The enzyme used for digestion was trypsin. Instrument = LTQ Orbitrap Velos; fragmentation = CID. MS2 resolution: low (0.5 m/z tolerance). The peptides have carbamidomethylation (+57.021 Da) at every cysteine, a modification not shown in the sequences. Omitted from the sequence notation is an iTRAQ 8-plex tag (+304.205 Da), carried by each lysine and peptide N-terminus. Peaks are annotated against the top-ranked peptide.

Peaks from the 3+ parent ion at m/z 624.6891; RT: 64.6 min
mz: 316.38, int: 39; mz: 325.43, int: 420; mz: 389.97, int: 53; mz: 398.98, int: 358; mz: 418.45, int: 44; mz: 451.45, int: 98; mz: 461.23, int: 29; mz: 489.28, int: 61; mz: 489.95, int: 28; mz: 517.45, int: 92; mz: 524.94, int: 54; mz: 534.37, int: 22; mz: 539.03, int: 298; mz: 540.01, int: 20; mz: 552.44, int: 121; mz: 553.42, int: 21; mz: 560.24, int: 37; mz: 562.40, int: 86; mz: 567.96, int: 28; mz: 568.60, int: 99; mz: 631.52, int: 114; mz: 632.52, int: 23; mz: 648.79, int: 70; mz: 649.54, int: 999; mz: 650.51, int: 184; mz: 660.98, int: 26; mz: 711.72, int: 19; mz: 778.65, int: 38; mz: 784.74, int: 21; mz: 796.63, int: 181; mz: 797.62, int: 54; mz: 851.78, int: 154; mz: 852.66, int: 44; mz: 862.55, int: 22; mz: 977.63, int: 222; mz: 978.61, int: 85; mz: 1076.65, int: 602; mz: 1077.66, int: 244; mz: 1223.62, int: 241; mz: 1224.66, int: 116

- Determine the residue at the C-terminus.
  Lysine, K.

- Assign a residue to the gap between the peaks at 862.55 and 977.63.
  The difference is 115.08, which corresponds to aspartate (D), residue mass 115.03.

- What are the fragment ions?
  451.45 y1 +K, 552.44 y2 +T, 649.54 y3 +P, 325.43 y3 2+, 796.63 y4 +F, 398.98 y4 2+, 418.45 b1 +L, 517.45 b2 +V, 862.55 b5 +TDE, 977.63 b6 +D, 489.28 b6 2+, 1076.65 b7 +V, 539.03 b7 2+, 1223.62 b8 +F, 660.98 b9 2+ +P, 534.37 y2-H2O, 631.52 y3-H2O, 778.65 y4-H2O, 553.42 y2 isotope, 650.51 y3 isotope, 797.62 y4 isotope, 978.61 b6 isotope, 1077.66 b7 isotope, 1224.66 b8 isotope

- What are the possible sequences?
  LVTDEDVFPTK
Confidence: near certain

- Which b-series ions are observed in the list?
  b1, b2, b5, b6, b7, b8 and b9.

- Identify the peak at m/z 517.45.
  At m/z 517.45: b2, corresponding to the first 2 residues (LV), charge 1+.